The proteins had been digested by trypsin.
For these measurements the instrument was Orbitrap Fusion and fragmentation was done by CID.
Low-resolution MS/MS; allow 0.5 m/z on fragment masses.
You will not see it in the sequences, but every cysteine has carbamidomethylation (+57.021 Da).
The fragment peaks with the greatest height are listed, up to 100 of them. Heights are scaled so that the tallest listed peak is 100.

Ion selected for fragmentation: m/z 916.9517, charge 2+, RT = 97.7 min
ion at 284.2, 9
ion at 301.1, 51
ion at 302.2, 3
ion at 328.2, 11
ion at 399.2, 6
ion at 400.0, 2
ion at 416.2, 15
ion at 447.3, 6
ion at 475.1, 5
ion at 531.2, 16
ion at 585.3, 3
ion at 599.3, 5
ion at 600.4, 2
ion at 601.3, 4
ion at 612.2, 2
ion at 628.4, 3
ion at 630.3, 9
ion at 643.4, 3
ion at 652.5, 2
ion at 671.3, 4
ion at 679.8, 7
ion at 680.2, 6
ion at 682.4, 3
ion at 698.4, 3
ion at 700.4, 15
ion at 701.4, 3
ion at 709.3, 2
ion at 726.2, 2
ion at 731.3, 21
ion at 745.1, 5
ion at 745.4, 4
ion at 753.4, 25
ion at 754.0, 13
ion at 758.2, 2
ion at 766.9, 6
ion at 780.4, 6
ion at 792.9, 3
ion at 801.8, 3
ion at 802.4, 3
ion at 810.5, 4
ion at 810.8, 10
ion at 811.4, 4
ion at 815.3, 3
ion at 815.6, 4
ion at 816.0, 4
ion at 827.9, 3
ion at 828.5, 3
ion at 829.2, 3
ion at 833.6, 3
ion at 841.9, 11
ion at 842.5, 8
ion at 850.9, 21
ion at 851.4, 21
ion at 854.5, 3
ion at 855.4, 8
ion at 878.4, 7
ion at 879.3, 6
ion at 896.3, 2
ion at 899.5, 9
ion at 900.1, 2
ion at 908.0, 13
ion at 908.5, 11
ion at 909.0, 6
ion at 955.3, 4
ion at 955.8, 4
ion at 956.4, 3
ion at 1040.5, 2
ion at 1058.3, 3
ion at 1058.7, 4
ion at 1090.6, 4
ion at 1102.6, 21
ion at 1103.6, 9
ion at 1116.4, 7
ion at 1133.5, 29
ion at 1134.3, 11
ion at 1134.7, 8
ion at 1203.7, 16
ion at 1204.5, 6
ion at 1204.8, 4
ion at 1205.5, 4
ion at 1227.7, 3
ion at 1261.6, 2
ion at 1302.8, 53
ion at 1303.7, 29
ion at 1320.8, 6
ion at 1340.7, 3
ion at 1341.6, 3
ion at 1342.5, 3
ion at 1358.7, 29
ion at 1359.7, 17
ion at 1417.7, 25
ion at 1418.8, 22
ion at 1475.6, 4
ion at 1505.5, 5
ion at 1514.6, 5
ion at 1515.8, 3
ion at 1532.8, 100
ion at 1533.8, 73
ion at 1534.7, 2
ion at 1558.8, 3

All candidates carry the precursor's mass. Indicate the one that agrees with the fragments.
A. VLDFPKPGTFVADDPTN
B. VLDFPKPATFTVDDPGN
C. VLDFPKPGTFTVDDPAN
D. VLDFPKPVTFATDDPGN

C, which is VLDFPKPGTFTVDDPAN.

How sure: 99%
Assigned peaks:
y3 +PAN: 301.1
y4 +D: 416.2
y5 +D: 531.2
y6 +V: 630.3
y7 +T: 731.3
y8 +F: 878.4
y11 +PGT: 1133.5
y12 +K: 1261.6
y13 +P: 1358.7
y13 2+: 679.8
y14 2+ +F: 753.4
y15 2+ +D: 810.8
b3 +VLD: 328.2
b6 +FPK: 700.4
b8 +PG: 854.5
b10 +TF: 1102.6
b11 +T: 1203.7
b12 +V: 1302.8
b13 +D: 1417.7
b14 +D: 1532.8
b16 2+ +PA: 850.9
y3-NH3: 284.2
y4-NH3: 399.2
y6-H2O: 612.2
y13-H2O: 1340.7
b6-H2O: 682.4
b7-NH3: 780.4
a4: 447.3
parent-H2O 2+: 908.0
b6 isotope: 701.4
b10 isotope: 1103.6
b11 isotope: 1204.5
b12 isotope: 1303.7
y13 isotope: 1359.7
b13 isotope: 1418.8
b14 isotope: 1533.8